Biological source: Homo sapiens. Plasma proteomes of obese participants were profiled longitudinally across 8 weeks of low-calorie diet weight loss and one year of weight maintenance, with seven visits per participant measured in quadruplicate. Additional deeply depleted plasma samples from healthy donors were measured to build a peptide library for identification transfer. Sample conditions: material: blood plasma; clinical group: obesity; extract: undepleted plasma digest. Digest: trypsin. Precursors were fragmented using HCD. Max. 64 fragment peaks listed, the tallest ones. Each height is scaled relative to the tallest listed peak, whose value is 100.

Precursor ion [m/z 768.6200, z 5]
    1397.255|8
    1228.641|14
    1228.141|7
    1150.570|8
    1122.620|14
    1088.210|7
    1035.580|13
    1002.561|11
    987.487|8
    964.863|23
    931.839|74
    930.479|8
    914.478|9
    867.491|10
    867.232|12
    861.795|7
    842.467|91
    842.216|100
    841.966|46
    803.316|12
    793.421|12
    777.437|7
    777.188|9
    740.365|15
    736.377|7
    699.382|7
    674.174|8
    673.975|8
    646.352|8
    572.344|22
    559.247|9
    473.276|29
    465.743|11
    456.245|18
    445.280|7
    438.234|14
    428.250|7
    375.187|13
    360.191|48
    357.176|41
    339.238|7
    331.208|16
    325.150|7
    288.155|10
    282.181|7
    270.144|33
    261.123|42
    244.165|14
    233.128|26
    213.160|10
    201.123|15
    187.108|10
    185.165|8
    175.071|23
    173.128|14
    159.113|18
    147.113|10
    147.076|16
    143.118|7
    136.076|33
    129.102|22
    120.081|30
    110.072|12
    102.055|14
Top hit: SSLSVPYVIVPLKTGLQEVEVKAAVYHHFISDGVR selected as M+1 [85%]
Monoisotopic mass: 3837.0829 Da
Share of listed intensity explained: 49%
Backbone bonds with an ion: 15 of 34
Protein match: Complement C3 (C3, P01024)
Species: Homo sapiens
Peak identities:
m/z 331.21: y3
m/z 646.35: y6
m/z 793.42: y7
m/z 930.48: y8
m/z 465.74: y8(2+)
m/z 736.38: y13(2+)
m/z 914.48: y16(2+)
m/z 1228.14: y22(2+)
m/z 861.80: y23(3+)
m/z 1397.26: y25(2+)
m/z 931.84: y25(3+)
m/z 964.86: y26(3+)
m/z 1002.56: y27(3+)
m/z 1035.58: y28(3+)
m/z 175.07: b2
m/z 288.16: b3
m/z 375.19: b4
m/z 270.14: b3-18
m/z 357.18: b4-18
m/z 456.25: b5-18
m/z 147.08: a2
m/z 339.24: internal PLK
m/z 360.19: internal VPY
m/z 428.25: internal EVKA
m/z 473.28: internal PYVI
m/z 572.34: internal PYVIV
m/z 102.06: E immonium
m/z 110.07: H immonium
m/z 120.08: F immonium
m/z 136.08: Y immonium
m/z 1228.64: y22(2+) isotope